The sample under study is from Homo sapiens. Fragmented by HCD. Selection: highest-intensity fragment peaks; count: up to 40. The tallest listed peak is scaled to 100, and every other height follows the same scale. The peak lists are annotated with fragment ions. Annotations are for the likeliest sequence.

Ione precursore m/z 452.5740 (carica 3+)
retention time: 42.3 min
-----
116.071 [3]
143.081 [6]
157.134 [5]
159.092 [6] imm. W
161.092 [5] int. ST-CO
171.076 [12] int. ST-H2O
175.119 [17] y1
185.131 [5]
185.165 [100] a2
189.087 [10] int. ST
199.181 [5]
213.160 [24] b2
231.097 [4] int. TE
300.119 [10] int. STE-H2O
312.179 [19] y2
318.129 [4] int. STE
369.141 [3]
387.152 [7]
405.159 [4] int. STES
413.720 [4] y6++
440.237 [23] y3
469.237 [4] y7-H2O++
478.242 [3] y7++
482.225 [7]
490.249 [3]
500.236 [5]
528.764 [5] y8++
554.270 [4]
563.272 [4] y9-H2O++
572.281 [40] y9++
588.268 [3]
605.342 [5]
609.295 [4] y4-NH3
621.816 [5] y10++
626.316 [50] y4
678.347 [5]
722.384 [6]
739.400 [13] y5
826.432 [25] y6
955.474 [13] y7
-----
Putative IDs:
1. LVSTESLWQHR [0.99]
Bond coverage: 10 of 10
Source protein: FAD-dependent oxidoreductase domain-containing protein 2 (FOXRED2, Q8IWF2)
Residues: 625-635
Measured neutral mass: 1354.700 Da